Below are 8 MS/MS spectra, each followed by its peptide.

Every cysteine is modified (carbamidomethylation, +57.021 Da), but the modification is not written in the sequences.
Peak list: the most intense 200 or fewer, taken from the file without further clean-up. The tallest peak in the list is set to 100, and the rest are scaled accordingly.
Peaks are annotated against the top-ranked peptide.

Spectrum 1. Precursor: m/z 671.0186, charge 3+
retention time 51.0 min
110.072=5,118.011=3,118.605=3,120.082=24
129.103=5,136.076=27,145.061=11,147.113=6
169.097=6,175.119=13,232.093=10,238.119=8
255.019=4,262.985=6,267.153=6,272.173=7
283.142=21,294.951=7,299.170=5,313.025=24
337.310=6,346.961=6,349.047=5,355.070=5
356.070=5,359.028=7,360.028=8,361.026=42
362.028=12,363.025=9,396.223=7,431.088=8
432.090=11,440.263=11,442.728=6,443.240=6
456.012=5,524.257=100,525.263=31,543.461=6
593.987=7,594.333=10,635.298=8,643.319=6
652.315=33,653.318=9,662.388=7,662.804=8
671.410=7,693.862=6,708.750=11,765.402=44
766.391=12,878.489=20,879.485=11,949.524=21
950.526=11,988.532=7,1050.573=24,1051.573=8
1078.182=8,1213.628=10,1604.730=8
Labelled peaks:
110.072 imm H
136.076 imm Y
145.061 b2
169.097 PA internal
175.119 y1
232.093 b3
283.142 PAN internal
299.170 ANL internal
396.223 PANL internal
524.257 y4
525.263 y4 13C
652.315 y5
653.318 y5 13C
765.402 y6
878.489 y7
879.485 y7 13C
949.524 y8
950.526 y8 13C
1050.573 y9
1051.573 y9 13C
1213.628 y10
Shortlist: {"SGSPANLAVYTALLQPHDR at M+1": 0.90}
PTMs: none; Organism: Homo sapiens

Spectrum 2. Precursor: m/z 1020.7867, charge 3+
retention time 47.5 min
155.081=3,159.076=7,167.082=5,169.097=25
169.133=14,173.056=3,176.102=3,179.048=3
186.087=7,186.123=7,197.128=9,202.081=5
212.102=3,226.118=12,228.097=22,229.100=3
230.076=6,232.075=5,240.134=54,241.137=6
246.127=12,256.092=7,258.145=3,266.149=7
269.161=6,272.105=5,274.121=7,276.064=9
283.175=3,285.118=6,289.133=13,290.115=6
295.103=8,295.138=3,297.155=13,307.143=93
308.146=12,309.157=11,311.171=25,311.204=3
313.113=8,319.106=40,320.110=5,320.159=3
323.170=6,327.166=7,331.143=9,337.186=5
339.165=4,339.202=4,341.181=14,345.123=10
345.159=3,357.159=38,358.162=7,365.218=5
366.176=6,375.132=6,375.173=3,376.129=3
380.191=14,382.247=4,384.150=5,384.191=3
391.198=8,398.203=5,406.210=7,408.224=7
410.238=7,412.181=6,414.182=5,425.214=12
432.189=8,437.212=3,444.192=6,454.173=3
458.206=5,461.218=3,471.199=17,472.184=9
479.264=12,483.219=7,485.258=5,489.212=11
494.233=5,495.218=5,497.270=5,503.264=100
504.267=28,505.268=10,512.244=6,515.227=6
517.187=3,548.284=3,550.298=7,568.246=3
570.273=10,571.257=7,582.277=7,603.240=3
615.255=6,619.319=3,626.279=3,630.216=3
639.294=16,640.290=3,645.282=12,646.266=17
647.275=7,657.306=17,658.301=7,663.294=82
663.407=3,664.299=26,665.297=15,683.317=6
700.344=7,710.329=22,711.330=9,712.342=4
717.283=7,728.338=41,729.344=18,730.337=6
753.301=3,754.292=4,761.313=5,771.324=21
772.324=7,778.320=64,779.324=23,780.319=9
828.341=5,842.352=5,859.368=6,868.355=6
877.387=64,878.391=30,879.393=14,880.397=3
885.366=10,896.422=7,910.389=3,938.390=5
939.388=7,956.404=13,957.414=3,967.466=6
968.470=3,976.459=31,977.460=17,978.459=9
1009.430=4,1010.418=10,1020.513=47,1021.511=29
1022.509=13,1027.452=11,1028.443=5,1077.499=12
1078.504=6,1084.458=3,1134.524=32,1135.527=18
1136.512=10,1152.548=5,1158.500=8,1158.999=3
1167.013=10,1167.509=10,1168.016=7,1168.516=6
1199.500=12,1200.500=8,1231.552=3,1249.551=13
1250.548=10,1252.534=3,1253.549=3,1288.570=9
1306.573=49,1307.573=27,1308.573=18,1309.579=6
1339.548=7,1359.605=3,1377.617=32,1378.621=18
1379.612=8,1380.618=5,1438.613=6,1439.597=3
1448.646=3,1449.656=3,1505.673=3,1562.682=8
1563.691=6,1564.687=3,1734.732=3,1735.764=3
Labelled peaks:
155.081 GP internal
159.076 b2
169.097 PA internal
169.133 PV-CO internal
173.056 GD internal
186.087 AN internal
197.128 PV internal
202.081 NS internal
226.118 GPA internal
230.076 GDG internal
232.075 AC internal
240.134 PAA internal
241.137 PAA internal 13C
246.127 CL-CO internal
258.145 GTV internal
274.121 CL internal
276.064 DC internal
289.133 y2-H2O
290.115 y2-NH3
297.155 GPAA internal
307.143 y2
308.146 y2 13C
311.171 AAPA internal
319.106 b3
320.110 b3 13C
331.143 CLG internal
337.186 PAAP internal
339.202 LGPA internal
345.159 ACL internal
357.159 CPV internal
358.162 CPV internal 13C
375.132 VDC internal
406.210 y3
408.224 PAAPA internal
414.182 b4-H2O
425.214 PAAAN internal
432.189 b4
461.218 a5
471.199 b5-H2O
472.184 VDCP internal
489.212 b5
503.264 y4
504.267 y4 13C
505.268 y4 13C2
512.244 PAAANS internal
517.187 CPVC internal
568.246 b6-H2O
639.294 b7-H2O
645.282 y12-NH3(2+)
646.266 y5-NH3
647.275 y5-NH3 13C
657.306 b7
663.294 y5
664.299 y5 13C
665.297 y5 13C2
700.344 a8
710.329 b8-H2O
711.330 b8-H2O 13C
728.338 b8
729.344 b8 13C
778.320 y6
779.324 y6 13C
859.368 y7-H2O
877.387 y7
878.391 y7 13C
879.393 y7 13C2
880.397 y7 13C3
896.422 b10
967.466 b11
968.470 b11 13C
976.459 y8
977.460 y8 13C
978.459 y8 13C2
1077.499 y9
1078.504 y9 13C
1134.524 y10
1135.527 y10 13C
1152.548 b13
1158.500 y25-NH3(2+)
1158.999 y25-NH3(2+) 13C
1167.013 y25(2+)
1167.509 y25(2+) 13C
1168.016 y25(2+) 13C2
1168.516 y25(2+) 13C3
1231.552 y11-H2O
1249.551 y11
1250.548 y11 13C
1288.570 y12-H2O
1306.573 y12
1307.573 y12 13C
1308.573 y12 13C2
1309.579 y12 13C3
1359.605 y13-H2O
1377.617 y13
1378.621 y13 13C
1448.646 y14
1449.656 y14 13C
1505.673 y15
1562.682 y16
1563.691 y16 13C
1564.687 y16 13C2
1734.732 y18
Shortlist: {"SACLGPAAPAAANSSGDGGAAGDGTVVDCPVCK": 0.99}
PTMs: only the fixed ones; Organism: Homo sapiens

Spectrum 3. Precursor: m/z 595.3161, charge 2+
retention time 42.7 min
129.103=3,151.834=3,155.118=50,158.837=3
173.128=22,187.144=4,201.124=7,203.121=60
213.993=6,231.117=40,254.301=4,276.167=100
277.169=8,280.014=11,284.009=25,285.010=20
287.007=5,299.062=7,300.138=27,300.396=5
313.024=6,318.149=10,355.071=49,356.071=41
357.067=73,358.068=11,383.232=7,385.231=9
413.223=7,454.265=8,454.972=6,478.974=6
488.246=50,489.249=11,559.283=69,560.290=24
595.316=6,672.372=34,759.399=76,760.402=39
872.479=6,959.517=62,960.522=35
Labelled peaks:
173.128 SL-CO internal
201.124 SL internal
203.121 a2
231.117 b2
276.167 y2
277.169 y2 13C
300.138 b3-H2O
318.149 b3
413.223 b4-H2O
488.246 y4
489.249 y4 13C
559.283 y5
560.290 y5 13C
595.316 precursor(2+)
672.372 y6
759.399 y7
760.402 y7 13C
872.479 y8
959.517 y9
960.522 y9 13C
Shortlist: {"VMSLSLAPDTR": 0.99}
PTMs: none; Organism: Homo sapiens

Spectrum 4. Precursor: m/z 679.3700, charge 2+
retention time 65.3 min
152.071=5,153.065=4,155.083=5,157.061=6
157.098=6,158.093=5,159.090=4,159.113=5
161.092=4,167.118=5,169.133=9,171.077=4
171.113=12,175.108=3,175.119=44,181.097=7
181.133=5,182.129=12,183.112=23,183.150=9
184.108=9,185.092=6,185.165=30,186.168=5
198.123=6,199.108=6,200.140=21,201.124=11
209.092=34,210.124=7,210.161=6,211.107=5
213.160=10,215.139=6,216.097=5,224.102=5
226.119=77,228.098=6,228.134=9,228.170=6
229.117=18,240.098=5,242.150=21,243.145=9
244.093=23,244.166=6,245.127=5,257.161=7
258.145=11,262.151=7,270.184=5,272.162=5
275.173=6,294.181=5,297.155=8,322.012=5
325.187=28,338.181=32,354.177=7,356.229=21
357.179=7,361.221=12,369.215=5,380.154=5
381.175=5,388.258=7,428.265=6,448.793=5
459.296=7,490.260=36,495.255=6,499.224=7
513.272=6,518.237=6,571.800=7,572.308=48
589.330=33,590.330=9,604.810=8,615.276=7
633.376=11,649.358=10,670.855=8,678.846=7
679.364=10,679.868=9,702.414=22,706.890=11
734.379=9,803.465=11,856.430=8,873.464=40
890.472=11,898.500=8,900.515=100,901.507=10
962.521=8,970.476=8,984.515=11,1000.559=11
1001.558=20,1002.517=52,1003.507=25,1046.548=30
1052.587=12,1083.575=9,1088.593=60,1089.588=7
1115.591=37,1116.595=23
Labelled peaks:
158.093 y1-NH3
171.077 b1
175.119 y1
242.150 a2
245.127 y2-NH3
262.151 y2
357.179 b3
361.221 y3
490.260 y4
572.308 y5-NH3
589.330 y5
590.330 y5 13C
670.855 precursor-NH3(2+)
702.414 y6
803.465 y7
900.515 y8
1001.558 y9
1088.593 y10
1089.588 y10 13C
Shortlist: {"[+42.0106]-QVSTPTLVEVSR": 0.99}
PTMs: acetylation on the N-terminus; Organism: Homo sapiens

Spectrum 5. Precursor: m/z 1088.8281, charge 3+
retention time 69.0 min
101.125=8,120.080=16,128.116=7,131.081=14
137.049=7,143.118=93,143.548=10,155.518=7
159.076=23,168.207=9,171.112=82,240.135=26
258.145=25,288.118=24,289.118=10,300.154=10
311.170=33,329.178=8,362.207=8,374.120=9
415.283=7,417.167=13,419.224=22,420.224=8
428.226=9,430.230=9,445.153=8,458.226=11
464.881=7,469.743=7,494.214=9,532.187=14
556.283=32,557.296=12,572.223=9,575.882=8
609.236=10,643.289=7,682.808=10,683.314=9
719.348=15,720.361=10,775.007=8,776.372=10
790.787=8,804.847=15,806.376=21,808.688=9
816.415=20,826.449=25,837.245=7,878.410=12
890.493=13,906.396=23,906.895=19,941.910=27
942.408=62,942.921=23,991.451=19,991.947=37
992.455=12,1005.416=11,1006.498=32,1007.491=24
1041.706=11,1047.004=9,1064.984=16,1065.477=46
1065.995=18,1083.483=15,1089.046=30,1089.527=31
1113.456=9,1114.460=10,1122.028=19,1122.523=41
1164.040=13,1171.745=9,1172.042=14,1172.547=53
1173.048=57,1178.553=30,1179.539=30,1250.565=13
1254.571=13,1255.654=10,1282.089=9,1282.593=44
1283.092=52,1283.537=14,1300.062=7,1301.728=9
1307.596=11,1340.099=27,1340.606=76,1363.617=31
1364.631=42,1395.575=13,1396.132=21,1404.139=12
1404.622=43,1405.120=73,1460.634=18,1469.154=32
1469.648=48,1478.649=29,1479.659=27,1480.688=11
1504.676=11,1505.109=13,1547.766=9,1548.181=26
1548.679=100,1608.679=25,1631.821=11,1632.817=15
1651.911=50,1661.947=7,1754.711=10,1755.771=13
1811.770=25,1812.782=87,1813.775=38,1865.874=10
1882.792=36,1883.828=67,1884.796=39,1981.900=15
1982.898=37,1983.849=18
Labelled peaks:
120.080 imm F
143.118 a2
171.112 b2
240.135 b3-H2O
258.145 b3
288.118 SAE internal
311.170 b4-H2O
329.178 b4
362.207 TLF internal
374.120 EED internal
419.224 y4
420.224 y4 13C
430.230 a5
445.153 AEED internal
458.226 b5
556.283 y5
719.348 y6
806.376 y7
906.396 y18(2+)
906.895 y18(2+) 13C
941.910 y19(2+)
991.451 y20(2+)
991.947 y20(2+) 13C
992.455 y20(2+) 13C2
1005.416 b10-H2O
1006.498 y9
1064.984 y21(2+)
1172.042 y23(2+)
1178.553 y11
1282.089 y25(2+)
1363.617 y14
1364.631 b13-H2O
1404.139 y27(2+)
1460.634 y15-H2O
1478.649 y15
1479.659 y15 13C
1811.770 y18
1882.792 y19
1883.828 b18-H2O
1981.900 y20
Shortlist: {"AVSAEEDGYTLFVAGFEDGGAGDSLSYHSGQK": 0.99}
PTMs: none; Organism: Homo sapiens

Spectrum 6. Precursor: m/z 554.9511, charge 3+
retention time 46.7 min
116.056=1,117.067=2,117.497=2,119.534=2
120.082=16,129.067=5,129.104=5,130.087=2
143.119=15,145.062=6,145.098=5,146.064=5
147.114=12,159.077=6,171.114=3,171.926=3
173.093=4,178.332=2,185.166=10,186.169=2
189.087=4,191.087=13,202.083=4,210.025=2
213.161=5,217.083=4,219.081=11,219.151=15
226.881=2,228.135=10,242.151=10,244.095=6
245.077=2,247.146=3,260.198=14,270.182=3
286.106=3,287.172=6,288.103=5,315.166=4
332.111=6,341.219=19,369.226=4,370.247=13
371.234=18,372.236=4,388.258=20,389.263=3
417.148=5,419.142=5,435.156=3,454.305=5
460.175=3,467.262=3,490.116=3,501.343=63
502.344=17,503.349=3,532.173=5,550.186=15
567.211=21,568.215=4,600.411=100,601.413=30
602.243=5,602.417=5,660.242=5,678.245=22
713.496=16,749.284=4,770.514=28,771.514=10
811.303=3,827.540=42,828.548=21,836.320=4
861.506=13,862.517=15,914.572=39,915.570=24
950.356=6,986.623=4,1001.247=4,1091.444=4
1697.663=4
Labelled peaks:
117.067 SG-CO internal
129.104 y1-H2O
130.087 y1-NH3
143.119 GI-CO internal
145.062 SG internal
147.114 y1
159.077 AS internal
171.114 GI internal
185.166 IV-CO internal
186.169 IV-CO internal 13C
189.087 SE-CO internal
191.087 a2
202.083 SGG internal
213.161 IV internal
217.083 SE internal
219.081 b2
228.135 GGI internal
242.151 LQ internal
244.095 DQ internal
245.077 ED internal
260.198 y2
270.182 GIV internal
288.103 b3-H2O
315.166 SGGI internal
332.111 SED internal
341.219 VLQ internal
370.247 y3-H2O
371.234 y3-NH3
372.236 y3-NH3 13C
388.258 y3
389.263 y3 13C
417.148 b4-H2O
419.142 SSED internal
435.156 b4
454.305 IVLQ internal
501.343 y4
502.344 y4 13C
503.349 y4 13C2
532.173 b5-H2O
550.186 b5
600.411 y5
601.413 y5 13C
602.417 y5 13C2
678.245 b6
713.496 y6
749.284 b7
770.514 y7
771.514 y7 13C
827.540 y8
828.548 y8 13C
836.320 b8
914.572 y9
915.570 y9 13C
950.356 b10
Shortlist: {"MSSEDQASGGIVLQLK": 0.99}
PTMs: none; Organism: Homo sapiens

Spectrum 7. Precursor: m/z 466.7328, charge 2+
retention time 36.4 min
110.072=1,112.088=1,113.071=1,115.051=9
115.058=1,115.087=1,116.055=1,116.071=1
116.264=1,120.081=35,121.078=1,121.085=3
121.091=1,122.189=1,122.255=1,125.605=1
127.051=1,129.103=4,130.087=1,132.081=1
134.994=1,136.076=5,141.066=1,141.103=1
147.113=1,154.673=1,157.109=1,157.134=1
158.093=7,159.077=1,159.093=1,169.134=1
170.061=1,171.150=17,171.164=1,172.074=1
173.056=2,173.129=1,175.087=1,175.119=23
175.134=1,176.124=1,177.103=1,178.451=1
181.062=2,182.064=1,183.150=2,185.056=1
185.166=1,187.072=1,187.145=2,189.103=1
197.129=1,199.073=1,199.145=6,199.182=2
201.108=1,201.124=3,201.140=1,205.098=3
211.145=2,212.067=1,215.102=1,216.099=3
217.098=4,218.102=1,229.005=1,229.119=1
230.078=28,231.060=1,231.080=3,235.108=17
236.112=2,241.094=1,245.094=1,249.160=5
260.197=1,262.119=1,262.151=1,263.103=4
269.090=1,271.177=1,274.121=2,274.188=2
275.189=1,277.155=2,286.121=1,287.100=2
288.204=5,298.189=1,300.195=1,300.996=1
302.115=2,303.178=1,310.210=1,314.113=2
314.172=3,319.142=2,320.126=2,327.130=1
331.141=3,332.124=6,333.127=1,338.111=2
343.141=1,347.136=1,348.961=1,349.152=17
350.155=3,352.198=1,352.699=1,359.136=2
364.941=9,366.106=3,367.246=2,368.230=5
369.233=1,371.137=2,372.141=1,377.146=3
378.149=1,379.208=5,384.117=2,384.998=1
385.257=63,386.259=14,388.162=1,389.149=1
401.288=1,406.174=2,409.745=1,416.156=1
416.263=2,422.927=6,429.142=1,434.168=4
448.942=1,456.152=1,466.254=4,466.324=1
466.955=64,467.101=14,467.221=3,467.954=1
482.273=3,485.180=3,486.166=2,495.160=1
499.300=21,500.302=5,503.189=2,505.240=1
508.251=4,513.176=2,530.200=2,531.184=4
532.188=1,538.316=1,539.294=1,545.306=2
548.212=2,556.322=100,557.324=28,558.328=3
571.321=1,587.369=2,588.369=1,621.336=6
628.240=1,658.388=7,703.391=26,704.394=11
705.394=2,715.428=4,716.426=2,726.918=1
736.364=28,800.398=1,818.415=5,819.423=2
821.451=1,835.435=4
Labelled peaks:
112.088 imm R-NH3
115.051 b2
116.055 b2 13C
120.081 imm F
121.085 imm F 13C
157.109 y1-H2O
158.093 y1-NH3
172.074 GN internal
173.056 GD internal
175.119 y1
176.124 y1 13C
177.103 FG-CO internal
183.150 PL-CO internal
205.098 FG internal
211.145 PL internal
212.067 b3-H2O
230.078 b3
231.080 b3 13C
235.108 DF-CO internal
236.112 DF-CO internal 13C
263.103 DF internal
271.177 y2-NH3
288.204 y2
319.142 FGN internal
320.126 GDF internal
349.152 a4
350.155 a4 13C
352.198 y6(2+)
352.699 y6(2+) 13C
359.136 b4-H2O
367.246 y3-H2O
368.230 y3-NH3
369.233 y3-NH3 13C
377.146 b4
378.149 b4 13C
385.257 y3
386.259 y3 13C
406.174 a5
416.156 b5-H2O
434.168 b5
482.273 y4-NH3
499.300 y4
500.302 y4 13C
530.200 b6-H2O
531.184 b6-NH3
532.188 b6-NH3 13C
539.294 y5-NH3
548.212 b6
556.322 y5
557.324 y5 13C
558.328 y5 13C2
628.240 b7-NH3
703.391 y6
704.394 y6 13C
705.394 y6 13C2
818.415 y7
819.423 y7 13C
Shortlist: {"GGDFGNPLR": 0.99}
PTMs: none

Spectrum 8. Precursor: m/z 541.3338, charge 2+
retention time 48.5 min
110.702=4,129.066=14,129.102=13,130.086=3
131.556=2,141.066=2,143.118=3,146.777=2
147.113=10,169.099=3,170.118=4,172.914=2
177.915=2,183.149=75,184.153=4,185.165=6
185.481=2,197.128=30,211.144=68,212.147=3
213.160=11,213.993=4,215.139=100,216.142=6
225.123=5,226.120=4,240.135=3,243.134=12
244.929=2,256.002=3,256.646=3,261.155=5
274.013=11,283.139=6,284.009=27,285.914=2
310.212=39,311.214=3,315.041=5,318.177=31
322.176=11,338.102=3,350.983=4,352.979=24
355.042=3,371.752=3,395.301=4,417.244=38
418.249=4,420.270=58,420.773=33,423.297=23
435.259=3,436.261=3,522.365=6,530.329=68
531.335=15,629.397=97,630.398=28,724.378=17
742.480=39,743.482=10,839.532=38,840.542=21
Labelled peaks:
129.102 y1-H2O
130.086 y1-NH3
147.113 y1
183.149 IP-CO internal
184.153 IP-CO internal 13C
185.165 LV-CO internal
211.144 IP internal
212.147 IP internal 13C
213.160 LV internal
215.139 a2
216.142 a2 13C
225.123 b2-H2O
243.134 b2
261.155 y2
310.212 PLV internal
311.214 PLV internal 13C
318.177 y3
322.176 b3-H2O
417.244 y4
418.249 y4 13C
420.270 y8(2+)
420.773 y8(2+) 13C
423.297 IPLV internal
435.259 b4-H2O
522.365 PLVLV internal
530.329 y5
531.335 y5 13C
629.397 y6
630.398 y6 13C
742.480 y7
743.482 y7 13C
839.532 y8
840.542 y8 13C
Shortlist: {"EIPLVLVGNK": 0.99}
PTMs: none; Organism: Homo sapiens

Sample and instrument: The analysed material came from Homo sapiens. Fragmentation mode: HCD.